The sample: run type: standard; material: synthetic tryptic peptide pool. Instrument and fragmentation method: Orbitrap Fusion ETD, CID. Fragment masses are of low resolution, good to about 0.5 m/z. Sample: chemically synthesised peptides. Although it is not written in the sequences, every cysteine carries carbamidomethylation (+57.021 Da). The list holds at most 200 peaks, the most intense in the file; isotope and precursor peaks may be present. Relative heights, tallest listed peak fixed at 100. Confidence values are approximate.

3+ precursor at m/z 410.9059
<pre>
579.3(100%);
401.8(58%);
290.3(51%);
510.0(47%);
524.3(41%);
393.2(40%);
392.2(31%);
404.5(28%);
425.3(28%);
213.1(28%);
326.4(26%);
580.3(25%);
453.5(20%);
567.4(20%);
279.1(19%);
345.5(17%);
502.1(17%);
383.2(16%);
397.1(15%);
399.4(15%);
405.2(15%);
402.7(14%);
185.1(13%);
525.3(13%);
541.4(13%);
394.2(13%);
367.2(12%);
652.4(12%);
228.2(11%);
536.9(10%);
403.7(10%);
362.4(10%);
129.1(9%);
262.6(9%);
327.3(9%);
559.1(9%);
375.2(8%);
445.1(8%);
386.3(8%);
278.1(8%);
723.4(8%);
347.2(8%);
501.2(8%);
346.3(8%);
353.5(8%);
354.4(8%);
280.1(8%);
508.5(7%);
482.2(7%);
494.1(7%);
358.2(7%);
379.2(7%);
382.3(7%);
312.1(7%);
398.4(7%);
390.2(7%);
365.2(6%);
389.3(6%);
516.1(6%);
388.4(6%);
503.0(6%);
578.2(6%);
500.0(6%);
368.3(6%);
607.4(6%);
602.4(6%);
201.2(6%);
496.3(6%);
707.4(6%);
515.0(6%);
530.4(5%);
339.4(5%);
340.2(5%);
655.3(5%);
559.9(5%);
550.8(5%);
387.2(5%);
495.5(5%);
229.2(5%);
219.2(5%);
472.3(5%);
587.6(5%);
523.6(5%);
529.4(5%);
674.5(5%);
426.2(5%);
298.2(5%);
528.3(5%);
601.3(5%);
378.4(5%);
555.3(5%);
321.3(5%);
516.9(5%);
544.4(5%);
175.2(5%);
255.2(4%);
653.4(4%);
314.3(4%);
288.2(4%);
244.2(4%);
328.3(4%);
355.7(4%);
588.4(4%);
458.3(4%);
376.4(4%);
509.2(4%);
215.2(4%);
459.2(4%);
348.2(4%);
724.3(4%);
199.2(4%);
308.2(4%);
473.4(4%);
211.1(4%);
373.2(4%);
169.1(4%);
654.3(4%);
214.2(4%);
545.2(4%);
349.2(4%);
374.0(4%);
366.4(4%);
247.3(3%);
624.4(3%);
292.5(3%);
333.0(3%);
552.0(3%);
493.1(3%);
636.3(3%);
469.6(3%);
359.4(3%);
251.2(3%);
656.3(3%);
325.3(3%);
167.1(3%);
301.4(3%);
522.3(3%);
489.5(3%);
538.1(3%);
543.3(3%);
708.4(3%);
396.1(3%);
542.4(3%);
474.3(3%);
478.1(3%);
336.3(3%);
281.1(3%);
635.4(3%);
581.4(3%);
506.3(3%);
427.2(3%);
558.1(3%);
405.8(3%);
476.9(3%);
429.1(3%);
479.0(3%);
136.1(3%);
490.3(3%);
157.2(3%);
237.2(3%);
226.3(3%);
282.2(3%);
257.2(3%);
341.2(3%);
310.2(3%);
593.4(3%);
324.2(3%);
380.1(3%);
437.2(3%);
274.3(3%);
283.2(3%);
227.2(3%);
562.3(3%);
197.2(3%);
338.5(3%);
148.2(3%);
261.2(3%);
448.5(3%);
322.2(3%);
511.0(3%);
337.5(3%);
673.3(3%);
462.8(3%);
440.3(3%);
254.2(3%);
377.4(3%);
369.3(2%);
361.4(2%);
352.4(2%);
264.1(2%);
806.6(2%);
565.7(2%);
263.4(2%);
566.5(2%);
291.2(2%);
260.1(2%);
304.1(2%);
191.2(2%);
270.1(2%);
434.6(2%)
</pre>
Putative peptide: PDIVVQPGHIR
Chance of being right: 99%
Alternative assignments: none found
Molecular formula: C55H91N17O15
Calculated monoisotopic mass: 1229.6881 Da
Precursor error: +6.3 ppm
Explained intensity: 30%
Cleavages seen: 7 of 10
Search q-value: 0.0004
Termini: one end was not made by the enzyme
Residues whose order the peaks leave open: G8-H9, I10-R11
Ion assignments: 288.2 y2; 579.3 y5; 290.3 y5(2+); 707.4 y6; 453.5 y8(2+); 510.0 y9(2+); 567.4 y10(2+); 213.1 b2; 524.3 b5; 262.6 b5(2+); 652.4 b6; 375.2 b7(2+); 185.1 a2; 425.3 y3 or b4; 405.2 prec-H2O(3+); 525.3 b5+i; 580.3 y5+i; 653.4 b6+i; 708.4 y6+i